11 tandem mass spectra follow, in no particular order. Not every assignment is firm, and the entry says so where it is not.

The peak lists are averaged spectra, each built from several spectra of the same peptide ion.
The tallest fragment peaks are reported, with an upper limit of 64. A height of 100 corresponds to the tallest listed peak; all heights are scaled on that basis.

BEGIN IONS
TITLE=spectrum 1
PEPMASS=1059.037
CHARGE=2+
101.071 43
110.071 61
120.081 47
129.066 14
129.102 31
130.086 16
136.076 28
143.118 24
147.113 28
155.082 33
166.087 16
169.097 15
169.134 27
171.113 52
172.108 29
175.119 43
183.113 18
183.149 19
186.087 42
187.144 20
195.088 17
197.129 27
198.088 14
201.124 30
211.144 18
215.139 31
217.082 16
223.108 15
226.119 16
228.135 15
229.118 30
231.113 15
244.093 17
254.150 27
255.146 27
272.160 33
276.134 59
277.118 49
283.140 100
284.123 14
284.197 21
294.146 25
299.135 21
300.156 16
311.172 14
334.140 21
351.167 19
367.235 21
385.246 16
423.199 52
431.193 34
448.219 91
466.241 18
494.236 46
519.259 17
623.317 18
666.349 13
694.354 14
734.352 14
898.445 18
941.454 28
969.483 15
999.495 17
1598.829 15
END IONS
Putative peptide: LGLTNTTFQTVHGLDAPGQF, probability 90%
Order taken from the database: L1-G2, N5-V11, H12-D15
Fragment annotation: 101.071 imm. Q | 110.071 imm. H | 120.081 imm. F | 143.118 a2 | 166.087 y1 | 171.113 b2 | 226.119 APG internal | 254.150 GLT-H2O internal | 272.160 GLT internal | 276.134 y2-H2O | 277.118 y2-NH3 | 283.140 PGQ internal | 284.123 DAP internal | 284.197 b3 | 294.146 y2 | 300.156 LDA internal | 334.140 y3-NH3 | 351.167 y3 | 367.235 b4-H2O | 385.246 b4 | 423.199 HGLD internal | 431.193 y4-NH3 | 448.219 y4 | 466.241 QTVH internal | 519.259 y5 | 941.454 y9 | 1598.829 b15

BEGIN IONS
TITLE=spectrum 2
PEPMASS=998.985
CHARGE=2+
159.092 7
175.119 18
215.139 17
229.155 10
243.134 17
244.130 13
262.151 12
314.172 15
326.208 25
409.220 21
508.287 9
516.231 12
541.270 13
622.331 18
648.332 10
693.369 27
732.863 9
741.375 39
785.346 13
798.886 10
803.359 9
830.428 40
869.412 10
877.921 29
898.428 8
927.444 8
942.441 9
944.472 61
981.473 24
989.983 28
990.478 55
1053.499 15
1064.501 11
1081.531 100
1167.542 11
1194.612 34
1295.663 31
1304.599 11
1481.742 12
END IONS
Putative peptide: LEGTDWTIHNHANVFSR, probability 99%
Order taken from the database: G3-T4
Fragment annotation: 159.092 imm. W | 175.119 y1 | 215.139 a2 | 243.134 b2 | 262.151 y2 | 409.220 y3 | 508.287 y4 | 516.231 b5 | 541.270 y9 2+ | 622.331 y5 | 648.332 y11 2+ | 693.369 y6 | 732.863 y12-NH3 2+ | 741.375 y12 2+ | 785.346 b7-H2O | 798.886 y13 2+ | 803.359 b7 | 830.428 y7 | 869.412 y15-NH3 2+ | 877.921 y15 2+ | 898.428 b8-H2O | 927.444 y8-NH3 | 942.441 y16 2+ | 944.472 y8 | 989.983 parent-H2O 2+ | 990.478 parent-NH3 2+ | 1053.499 b9 | 1064.501 y9-NH3 | 1081.531 y9 | 1167.542 b10 | 1194.612 y10 | 1295.663 y11 | 1304.599 b11 | 1481.742 y12

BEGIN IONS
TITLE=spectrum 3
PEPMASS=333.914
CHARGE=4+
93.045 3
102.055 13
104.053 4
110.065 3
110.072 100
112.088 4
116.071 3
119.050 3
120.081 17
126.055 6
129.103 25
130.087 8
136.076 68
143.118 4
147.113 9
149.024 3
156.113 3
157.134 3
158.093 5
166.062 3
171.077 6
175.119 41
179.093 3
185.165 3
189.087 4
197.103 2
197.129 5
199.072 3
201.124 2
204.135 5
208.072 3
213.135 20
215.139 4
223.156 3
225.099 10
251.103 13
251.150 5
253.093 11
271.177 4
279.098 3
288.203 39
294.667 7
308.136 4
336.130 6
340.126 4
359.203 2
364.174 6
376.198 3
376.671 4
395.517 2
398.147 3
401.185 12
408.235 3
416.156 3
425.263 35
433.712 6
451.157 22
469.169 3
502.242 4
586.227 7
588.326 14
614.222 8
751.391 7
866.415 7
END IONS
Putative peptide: LESHDYYHLR, probability 99%
Order taken from the database: L1-E2
Fragment annotation: 102.055 imm. E | 110.072 imm. H | 112.088 imm. R-NH3 | 136.076 imm. Y | 158.093 y1-NH3 | 175.119 y1 | 197.103 SH-CO internal | 213.135 y3 2+ | 215.139 a2 | 223.156 HL-CO internal | 225.099 SH internal | 251.103 DY-CO internal | 251.150 HL internal | 253.093 HD internal | 271.177 y2-NH3 | 279.098 DY internal | 288.203 y2 | 294.667 y4 2+ | 340.126 SHD internal | 364.174 y8 3+ | 376.198 y5 2+ | 408.235 y3-NH3 | 416.156 HDY internal | 425.263 y3 | 433.712 y6 2+ | 469.169 ESHD internal | 502.242 y7 2+ | 588.326 y4 | 751.391 y5 | 866.415 y6

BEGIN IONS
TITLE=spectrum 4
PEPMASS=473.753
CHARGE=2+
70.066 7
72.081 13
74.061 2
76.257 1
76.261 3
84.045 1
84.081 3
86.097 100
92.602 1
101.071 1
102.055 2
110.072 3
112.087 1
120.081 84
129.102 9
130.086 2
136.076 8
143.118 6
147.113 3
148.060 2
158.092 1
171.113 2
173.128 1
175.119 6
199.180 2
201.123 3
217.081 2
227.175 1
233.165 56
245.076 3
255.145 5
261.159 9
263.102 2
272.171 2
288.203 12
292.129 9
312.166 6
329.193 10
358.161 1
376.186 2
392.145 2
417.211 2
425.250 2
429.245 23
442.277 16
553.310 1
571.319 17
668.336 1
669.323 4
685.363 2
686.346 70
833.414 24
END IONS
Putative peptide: LFN[Deamidated]ELGPR, probability 99%
Order taken from the database: none
Fragment annotation: 70.066 imm. P | 84.045 imm. E-H2O | 86.097 imm. L/I | 102.055 imm. E | 112.087 imm. R-NH3 | 120.081 imm. F | 143.118 LG-CO internal | 158.092 y1-NH3 | 171.113 LG internal | 175.119 y1 | 217.081 N[Deamidated]E-CO internal | 233.165 a2 | 245.076 N[Deamidated]E internal | 255.145 y2-NH3 | 261.159 b2 | 263.102 FN[Deamidated] internal | 272.171 y2 | 312.166 y3-NH3 | 329.193 y3 | 358.161 N[Deamidated]EL internal | 376.186 b3 | 392.145 FN[Deamidated]E internal | 417.211 y7 2+ | 425.250 y4-NH3 | 442.277 y4 | 553.310 y5-H2O | 571.319 y5 | 668.336 y6-H2O | 669.323 y6-NH3 | 686.346 y6 | 833.414 y7

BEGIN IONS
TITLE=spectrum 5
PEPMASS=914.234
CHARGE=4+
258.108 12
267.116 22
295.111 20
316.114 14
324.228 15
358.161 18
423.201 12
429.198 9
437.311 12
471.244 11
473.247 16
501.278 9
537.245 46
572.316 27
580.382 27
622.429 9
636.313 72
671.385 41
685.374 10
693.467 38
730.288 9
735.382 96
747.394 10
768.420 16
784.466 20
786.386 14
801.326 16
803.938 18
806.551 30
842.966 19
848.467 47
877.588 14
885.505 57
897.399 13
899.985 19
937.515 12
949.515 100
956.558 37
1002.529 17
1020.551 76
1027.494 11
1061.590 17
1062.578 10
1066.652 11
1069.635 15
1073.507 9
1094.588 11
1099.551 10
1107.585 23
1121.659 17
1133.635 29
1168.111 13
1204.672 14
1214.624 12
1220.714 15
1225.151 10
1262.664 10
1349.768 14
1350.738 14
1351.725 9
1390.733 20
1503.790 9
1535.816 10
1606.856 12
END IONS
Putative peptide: LEDIITPMDVSIIGC[Carbamidomethyl]VVNGPGEALVSTLGVTGGNKK, probability 90%
Order taken from the database: L1-D3, P7-I13, G14-V16, G19-V25, S26-K36
Fragment annotation: 258.108 GEA internal | 358.161 b3 | 471.244 b4 | 572.316 y12-NH3 2+ | 685.374 b6 | 842.966 y18 2+ | 899.985 y19 2+ | 949.515 y20 2+ | 956.558 y10-H2O | 1061.590 y11 | 1062.578 y11 isotope | 1107.585 y23 2+ | 1535.816 y31 2+

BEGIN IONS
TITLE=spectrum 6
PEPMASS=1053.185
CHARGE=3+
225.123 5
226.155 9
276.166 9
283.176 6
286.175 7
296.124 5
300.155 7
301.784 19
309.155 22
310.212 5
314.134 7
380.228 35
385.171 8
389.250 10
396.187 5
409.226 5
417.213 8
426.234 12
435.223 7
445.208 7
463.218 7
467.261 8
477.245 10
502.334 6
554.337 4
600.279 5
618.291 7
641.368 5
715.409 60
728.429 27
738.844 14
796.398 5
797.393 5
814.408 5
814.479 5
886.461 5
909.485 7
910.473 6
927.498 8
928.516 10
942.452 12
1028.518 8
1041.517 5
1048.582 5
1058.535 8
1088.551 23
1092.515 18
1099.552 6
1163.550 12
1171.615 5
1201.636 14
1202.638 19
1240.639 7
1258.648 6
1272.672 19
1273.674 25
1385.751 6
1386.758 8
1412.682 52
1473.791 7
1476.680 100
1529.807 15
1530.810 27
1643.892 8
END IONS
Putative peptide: LATMSNPVLM[Oxidation]LSPGPGVPSEAGC[Carbamidomethyl]M[Oxidation]PELLTR, probability 60%; alternatively LATMSNPVLMLSPGP[Oxidation]GVPSEAGC[Carbamidomethyl]M[Oxidation]PELLTR, probability 15%; alternatively LATMSNPVLMLSP[Oxidation]GPGVPSEAGC[Carbamidomethyl]M[Oxidation]PELLTR, probability 15%
Positional isomers that this scan does not fully resolve.
Fragment annotation under the best match: 276.166 y2 | 286.175 b3 | 296.124 PSE-H2O internal | 309.155 PGPG internal | 310.212 PVL internal | 314.134 PSE internal | 385.171 PSEA internal | 389.250 y3 | 417.213 b4 | 445.208 M[Oxidation]LSP internal | 502.334 y4 | 600.279 b6-H2O | 618.291 b6 | 728.429 y6 | 738.844 y13 2+ | 796.398 b8-H2O | 814.408 b8 | 909.485 b9-H2O | 910.473 b9-NH3 | 927.498 b9 | 942.452 y18 2+ | 1028.518 y9-CH4SO | 1092.515 y9 | 1099.552 y10-CH4SO | 1163.550 y10 | 1412.682 y13-CH4SO | 1476.680 y13

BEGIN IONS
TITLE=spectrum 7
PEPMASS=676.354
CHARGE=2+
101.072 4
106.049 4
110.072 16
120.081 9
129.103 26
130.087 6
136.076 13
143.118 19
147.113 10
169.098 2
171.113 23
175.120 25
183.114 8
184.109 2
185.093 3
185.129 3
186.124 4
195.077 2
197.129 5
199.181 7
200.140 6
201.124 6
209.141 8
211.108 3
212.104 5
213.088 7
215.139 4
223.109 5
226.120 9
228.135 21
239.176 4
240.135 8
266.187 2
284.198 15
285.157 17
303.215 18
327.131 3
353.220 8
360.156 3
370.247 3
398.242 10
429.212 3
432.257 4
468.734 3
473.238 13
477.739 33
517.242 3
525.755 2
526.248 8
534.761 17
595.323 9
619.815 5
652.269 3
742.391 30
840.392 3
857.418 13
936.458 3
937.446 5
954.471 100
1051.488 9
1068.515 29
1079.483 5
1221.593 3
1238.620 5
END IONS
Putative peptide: LGINPDFYEKR, probability 99%
Order taken from the database: none
Fragment annotation: 120.081 imm. F | 136.076 imm. Y | 143.118 a2 | 171.113 b2 | 175.120 y1 | 184.109 NP-CO internal | 185.093 PD-CO internal | 200.140 IN-CO internal | 212.104 NP internal | 213.088 PD internal | 228.135 IN internal | 266.187 b3-H2O | 284.198 b3 | 285.157 GIN internal | 303.215 y2 | 327.131 NPD internal | 360.156 PDF internal | 370.247 a4 | 398.242 b4 | 429.212 y6 2+ | 432.257 y3 | 468.734 y7-H2O 2+ | 477.739 y7 2+ | 525.755 y8-H2O 2+ | 526.248 y8-NH3 2+ | 534.761 y8 2+ | 595.323 y4 | 619.815 y10 2+ | 652.269 PDFYE internal | 742.391 y5 | 840.392 y6-NH3 | 857.418 y6 | 936.458 y7-H2O | 937.446 y7-NH3 | 954.471 y7 | 1051.488 y8-NH3 | 1068.515 y8 | 1221.593 y10-NH3 | 1238.620 y10

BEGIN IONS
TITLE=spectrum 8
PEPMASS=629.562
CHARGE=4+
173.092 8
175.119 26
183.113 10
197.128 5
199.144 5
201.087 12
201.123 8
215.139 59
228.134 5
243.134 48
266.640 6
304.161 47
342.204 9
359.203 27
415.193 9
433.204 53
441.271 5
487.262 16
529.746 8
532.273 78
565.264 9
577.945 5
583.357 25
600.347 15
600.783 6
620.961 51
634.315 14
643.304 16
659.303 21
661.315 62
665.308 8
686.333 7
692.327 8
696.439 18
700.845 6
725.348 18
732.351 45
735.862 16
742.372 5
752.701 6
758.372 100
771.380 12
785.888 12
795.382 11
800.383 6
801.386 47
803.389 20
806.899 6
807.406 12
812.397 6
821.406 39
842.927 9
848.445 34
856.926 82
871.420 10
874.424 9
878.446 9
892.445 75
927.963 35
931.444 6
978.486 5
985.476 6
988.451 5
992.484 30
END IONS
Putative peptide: LEVVVN[Deamidated]ERREEESAAAAEVEER, probability 99%
Order taken from the database: R8-E12
Fragment annotation: 173.092 AE-CO internal | 175.119 y1 | 199.144 VV internal | 201.087 AE internal | 215.139 a2 | 243.134 b2 | 266.640 y4 2+ | 304.161 y2 | 342.204 b3 | 415.193 y3-H2O | 433.204 y3 | 441.271 b4 | 532.273 y4 | 577.945 y15 3+ | 620.961 y16 3+ | 643.304 y5-H2O | 659.303 y17 3+ | 661.315 y5 | 692.327 y18 3+ | 725.348 y19 3+ | 732.351 y6 | 742.372 b12 2+ | 758.372 y20 3+ | 785.888 b13 2+ | 801.386 y21 3+ | 803.389 y7 | 812.397 b14-H2O 2+ | 821.406 b14 2+ | 856.926 b15 2+ | 874.424 y8 | 892.445 b16 2+ | 927.963 b17 2+ | 988.451 y17 2+ | 992.484 b18 2+

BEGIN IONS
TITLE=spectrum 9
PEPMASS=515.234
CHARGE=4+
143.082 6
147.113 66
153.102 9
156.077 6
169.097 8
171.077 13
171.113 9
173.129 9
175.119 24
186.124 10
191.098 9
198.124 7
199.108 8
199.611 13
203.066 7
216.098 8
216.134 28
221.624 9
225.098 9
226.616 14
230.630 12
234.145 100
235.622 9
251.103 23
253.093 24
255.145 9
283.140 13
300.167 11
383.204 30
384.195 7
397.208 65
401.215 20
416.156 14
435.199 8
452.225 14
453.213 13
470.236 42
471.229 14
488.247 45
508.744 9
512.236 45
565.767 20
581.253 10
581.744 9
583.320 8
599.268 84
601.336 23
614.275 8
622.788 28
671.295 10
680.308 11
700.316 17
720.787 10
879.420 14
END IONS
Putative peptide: KGNTSLYDHNNNTSDYSK, probability 99%
Order taken from the database: K1-G2, Y7-D8
Fragment annotation: 147.113 y1 | 169.097 b2-NH3 | 186.124 b2 | 199.108 y3 2+ | 203.066 SD internal | 216.098 NT internal | 216.134 y2-H2O | 225.098 DH-CO internal | 234.145 y2 | 235.622 b5-H2O 2+ | 251.103 YS internal | 253.093 DH internal | 283.140 b3-NH3 | 300.167 b3 | 383.204 b4-H2O | 397.208 y3 | 401.215 b4 | 416.156 YDH internal | 470.236 b5-H2O | 488.247 b5 | 508.744 b9 2+ | 512.236 y4 | 565.767 b10 2+ | 581.253 y5-H2O | 581.744 y10-NH3 2+ | 583.320 b6-H2O | 599.268 y5 | 601.336 b6 | 614.275 b11-NH3 2+ | 622.788 b11 2+ | 671.295 b12-NH3 2+ | 700.316 y6 | 720.787 y12-NH3 2+ | 879.420 b8

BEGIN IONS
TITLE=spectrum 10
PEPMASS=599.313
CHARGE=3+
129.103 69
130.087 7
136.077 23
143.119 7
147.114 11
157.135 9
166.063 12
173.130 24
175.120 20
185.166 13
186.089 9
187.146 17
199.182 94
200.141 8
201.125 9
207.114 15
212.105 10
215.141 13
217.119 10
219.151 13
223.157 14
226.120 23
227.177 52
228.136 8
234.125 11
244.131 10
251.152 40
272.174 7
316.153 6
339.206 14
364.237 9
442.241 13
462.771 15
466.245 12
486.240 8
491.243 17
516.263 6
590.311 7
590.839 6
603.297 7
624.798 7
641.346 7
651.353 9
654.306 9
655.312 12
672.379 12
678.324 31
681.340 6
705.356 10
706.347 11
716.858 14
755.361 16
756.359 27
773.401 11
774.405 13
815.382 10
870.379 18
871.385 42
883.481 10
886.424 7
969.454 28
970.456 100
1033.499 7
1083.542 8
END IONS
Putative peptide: LHIAINTFAHPDGYAR, probability 99%
Order taken from the database: L1-H2, N6-T7, P11-D12, G13-A15
Fragment annotation: 136.077 imm. Y | 175.120 y1 | 223.157 a2 | 251.152 b2 | 364.237 b3 | 466.245 y4 | 624.798 y11 2+ | 678.324 y6 | 681.340 y12 2+ | 716.858 y13 2+ | 773.401 y14 2+ | 815.382 y7 | 886.424 y8 | 1033.499 y9

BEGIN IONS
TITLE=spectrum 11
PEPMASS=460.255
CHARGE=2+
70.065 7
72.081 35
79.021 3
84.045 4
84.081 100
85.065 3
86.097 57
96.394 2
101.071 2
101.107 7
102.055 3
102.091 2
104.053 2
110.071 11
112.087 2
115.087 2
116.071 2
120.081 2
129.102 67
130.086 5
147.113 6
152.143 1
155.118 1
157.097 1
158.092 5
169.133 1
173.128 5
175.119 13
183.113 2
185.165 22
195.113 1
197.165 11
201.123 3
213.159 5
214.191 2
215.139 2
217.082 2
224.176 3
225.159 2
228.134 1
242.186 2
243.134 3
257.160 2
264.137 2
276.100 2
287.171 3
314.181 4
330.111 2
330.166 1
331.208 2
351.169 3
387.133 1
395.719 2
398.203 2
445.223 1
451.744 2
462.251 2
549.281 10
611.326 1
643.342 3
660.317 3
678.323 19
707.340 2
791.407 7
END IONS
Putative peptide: KIESMGVR, probability 99%
Order taken from the database: G6-V7
Fragment annotation: 72.081 imm. V | 84.045 imm. E-H2O | 84.081 imm. K-NH3 | 86.097 imm. L/I | 101.107 a1 | 102.055 imm. E | 104.053 imm. M | 112.087 imm. R-NH3 | 158.092 y1-NH3 | 175.119 y1 | 214.191 a2 | 224.176 b2-H2O | 225.159 b2-NH3 | 242.186 b2 | 257.160 y2-NH3 | 276.100 SMG internal | 314.181 y3-NH3 | 330.166 IES internal | 331.208 y3 | 445.223 y4-NH3 | 451.744 parent-NH3 2+ | 462.251 y4 | 549.281 y5 | 660.317 y6-H2O | 678.323 y6 | 791.407 y7

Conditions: Source species: Escherichia coli. Spectra were acquired by HCD fragmentation.